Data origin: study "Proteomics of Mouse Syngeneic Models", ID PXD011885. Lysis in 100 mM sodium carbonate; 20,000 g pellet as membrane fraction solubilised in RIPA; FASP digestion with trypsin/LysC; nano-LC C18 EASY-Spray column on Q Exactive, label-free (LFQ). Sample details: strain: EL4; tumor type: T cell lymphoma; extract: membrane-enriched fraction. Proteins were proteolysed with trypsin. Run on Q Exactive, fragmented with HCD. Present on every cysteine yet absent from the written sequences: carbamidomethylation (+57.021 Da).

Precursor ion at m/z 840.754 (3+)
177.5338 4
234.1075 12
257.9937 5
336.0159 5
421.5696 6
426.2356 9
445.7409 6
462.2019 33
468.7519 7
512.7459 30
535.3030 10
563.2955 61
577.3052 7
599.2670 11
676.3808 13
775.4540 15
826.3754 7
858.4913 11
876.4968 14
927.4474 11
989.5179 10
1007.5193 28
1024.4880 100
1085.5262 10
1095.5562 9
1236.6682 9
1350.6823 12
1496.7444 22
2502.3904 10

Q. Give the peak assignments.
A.
234.1075: y2
462.2019: y4
599.2670: y5
826.3754: y7
927.4474: y8
1024.4880: y9
512.7459: y9^2
577.3052: b6
676.3808: b7
775.4540: b8
876.4968: b9
1007.5193: b10
1496.7444: b14
858.4913: b9-H2O
989.5179: b10-H2O
426.2356: int PTNL
563.2955: int PTNLH

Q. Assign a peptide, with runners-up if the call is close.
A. AALPSHVVTMLDNFPTNLHPMSQ
Certainty: 99%
Runners-up: n/a

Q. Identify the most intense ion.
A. mz=1024.4880; ion=y9; description=the last 9 residues (PTNLHPMSQ), charge 1+

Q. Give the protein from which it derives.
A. Citrate synthase, mitochondrial (Cs, Q9CZU6), residues 145 to 167.

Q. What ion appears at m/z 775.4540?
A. Ion: b8. m/z: 775.4540. Corresponds to the first 8 residues (AALPSHVV), charge 1+.